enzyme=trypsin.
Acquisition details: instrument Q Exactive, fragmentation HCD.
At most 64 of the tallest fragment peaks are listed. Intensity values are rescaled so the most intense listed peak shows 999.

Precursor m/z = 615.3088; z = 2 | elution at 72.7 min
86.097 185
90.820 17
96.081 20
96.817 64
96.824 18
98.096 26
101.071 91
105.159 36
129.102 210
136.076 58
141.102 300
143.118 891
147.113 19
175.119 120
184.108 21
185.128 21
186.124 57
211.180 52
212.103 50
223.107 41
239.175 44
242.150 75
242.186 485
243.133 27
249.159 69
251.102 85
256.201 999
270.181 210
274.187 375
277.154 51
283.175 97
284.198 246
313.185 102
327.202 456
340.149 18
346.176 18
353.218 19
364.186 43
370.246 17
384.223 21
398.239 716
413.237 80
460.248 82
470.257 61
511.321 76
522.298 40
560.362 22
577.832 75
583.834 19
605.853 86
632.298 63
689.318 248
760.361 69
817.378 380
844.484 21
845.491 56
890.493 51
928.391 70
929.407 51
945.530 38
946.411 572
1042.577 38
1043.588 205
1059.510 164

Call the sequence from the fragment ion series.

Converting the precursor at m/z 615.3088 (2+) to neutral mass gives 1228.603 Da.

From the C-terminus, the y series, with water plus one proton (19.018) as its origin:
y1 175.119: +156.101 = R
y2 274.187: +99.068 = V
y(n) 460.248: +186.061 = a gap that may be W, or A + D, or E + G (this step gives no order)
y(n) 632.298: +172.050 = a gap that may be D + G (this step gives no order)
y(n) 689.318: +57.020 = G
y(n) 760.361: +71.043 = A
y(n) 817.378: +57.017 = G
y(n) 946.411: +129.033 = E
y(n) 1059.510: +113.099 = L/I
Delta (MH+ - last y): 170.10 = L/I with the terminal +57.02

Take a proton (1.007) as the start and read the b series from the N-terminus:
b(n) 284.198: +283.191 = a gap, left open
b(n) 413.237: +129.039 = E
b(n) 470.257: +57.020 = G

The steps fix [Carbamidomethyl]-LLEGAG{172.050}{186.061}VR, where a mass stands for residues that they leave open. Mass does not tell L from I, so L stands for either.

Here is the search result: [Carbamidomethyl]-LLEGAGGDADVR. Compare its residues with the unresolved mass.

Gap 172.050 -> GD (172.048)
Gap 186.061 -> AD (186.064)
Peptide mass: 1228.605 Da (calculated).

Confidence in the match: probable, 85%
Peak labels:
ion	m/z
imm. L/I	86.097
a1	143.118
y1	175.119
int. LE	243.133
a2	256.201
y2	274.187
b2	284.198
b3	413.237
y4	460.248
b4	470.257
y6	632.298
y7	689.318
y8	760.361
y9	817.378
y10-NH3	929.407
y10	946.411
y11	1059.510